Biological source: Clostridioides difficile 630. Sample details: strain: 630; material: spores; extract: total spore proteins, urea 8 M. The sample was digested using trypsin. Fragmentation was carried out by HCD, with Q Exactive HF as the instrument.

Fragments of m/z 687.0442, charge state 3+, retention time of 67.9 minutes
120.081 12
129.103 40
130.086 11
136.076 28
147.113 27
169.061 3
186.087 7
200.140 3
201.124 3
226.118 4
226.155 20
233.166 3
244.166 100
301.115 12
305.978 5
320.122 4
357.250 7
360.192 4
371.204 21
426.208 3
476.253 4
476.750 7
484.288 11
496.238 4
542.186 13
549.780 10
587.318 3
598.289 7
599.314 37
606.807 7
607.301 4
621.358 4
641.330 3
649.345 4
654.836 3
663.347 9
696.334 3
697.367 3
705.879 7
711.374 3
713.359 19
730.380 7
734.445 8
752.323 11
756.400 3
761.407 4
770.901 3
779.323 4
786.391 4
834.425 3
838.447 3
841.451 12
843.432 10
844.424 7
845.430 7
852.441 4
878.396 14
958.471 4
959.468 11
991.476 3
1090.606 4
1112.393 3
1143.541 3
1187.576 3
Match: RVDLDNKQENILTYIPK
Reliability: confident, 99%
Formula: C91H151N25O29; Theoretical neutral mass: 2058.1110 Da; Mass error: -0.1 ppm; Backbone bonds with an ion: 13 of 16; Protein: Thiazole synthase (thiG, Q186R1); Location: 46-62; Observed mass: 2058.111 Da; Residues the ladder does not order: R1-D3, T13-Y14
Peak labels:
* 120.081 = b2-NH3²⁺
* 129.103 = y1-H2O
* 130.086 = y1-NH3
* 136.076 = immonium Y
* 147.113 = y1
* 226.155 = y2-H2O
* 244.166 = y2
* 357.250 = y3
* 371.204 = b3
* 476.253 = b8-H2O²⁺
* 476.750 = b8-NH3²⁺
* 484.288 = b4
* 549.780 = b9²⁺
* 598.289 = b10-NH3²⁺
* 599.314 = b5
* 606.807 = b10²⁺
* 621.358 = y5
* 654.836 = b11-NH3²⁺
* 663.347 = b11²⁺
* 696.334 = b6-NH3
* 711.374 = b12-NH3²⁺
* 713.359 = b6
* 734.445 = y6
* 761.407 = b13-H2O²⁺
* 841.451 = b7
* 843.432 = b14-NH3²⁺
* 1090.606 = y9
Another precursor seems to contribute: HM[Oxidation]PC[Carbamidomethyl]PLMSTIVDDC[Carbamidomethyl]IEK [z=3] - b4 542.186, b6 752.323, y6 779.323, y7 878.396, y8 991.476